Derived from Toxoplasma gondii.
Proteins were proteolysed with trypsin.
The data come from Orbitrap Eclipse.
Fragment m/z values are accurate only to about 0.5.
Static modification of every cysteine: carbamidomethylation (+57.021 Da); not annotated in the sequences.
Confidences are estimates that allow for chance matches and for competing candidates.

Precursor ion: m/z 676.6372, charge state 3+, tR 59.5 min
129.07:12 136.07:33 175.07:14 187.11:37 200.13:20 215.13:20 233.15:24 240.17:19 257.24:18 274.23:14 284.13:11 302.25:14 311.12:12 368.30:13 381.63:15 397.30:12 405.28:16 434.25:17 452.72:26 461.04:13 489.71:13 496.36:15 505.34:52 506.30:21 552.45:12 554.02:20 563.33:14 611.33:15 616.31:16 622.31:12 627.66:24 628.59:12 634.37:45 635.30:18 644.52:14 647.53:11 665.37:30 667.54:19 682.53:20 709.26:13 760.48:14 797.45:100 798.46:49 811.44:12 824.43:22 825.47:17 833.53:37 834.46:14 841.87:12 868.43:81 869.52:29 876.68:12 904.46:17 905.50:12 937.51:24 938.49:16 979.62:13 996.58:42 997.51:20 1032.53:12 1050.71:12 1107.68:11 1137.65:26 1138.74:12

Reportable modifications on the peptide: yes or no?
No, none to report.

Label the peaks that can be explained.
175.07 → y1 +R
274.23 → y2 +V
434.25 → y3 +C
505.34 → y4 +A
634.37 → y5 +E
797.45 → y6 +Y
868.43 → y7 +A
996.58 → y8 +Q
682.53 → y12(2+)
665.37 → b5
833.53 → b7 +PA
904.46 → b8 +A
452.72 → b8(2+)
1032.53 → b9 +Q
257.24 → y2-NH3
554.02 → y9-H2O(2+)
233.15 → a2
616.31 → b11(2+) or y5-H2O
136.07 → immonium Y
506.30 → y4 M+1
635.30 → y5 M+1
798.46 → y6 M+1
834.46 → b7 M+1
869.52 → y7 M+1
905.50 → b8 M+1
997.51 → y8 M+1

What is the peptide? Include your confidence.
LFCDEPAAQQAYEACVR [secure, 99%]

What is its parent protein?
NADPH--hemoprotein reductase (TGME49_219630, S8G8K4), residues 610 to 626.

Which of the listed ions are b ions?
b5, b7, b8 and b9.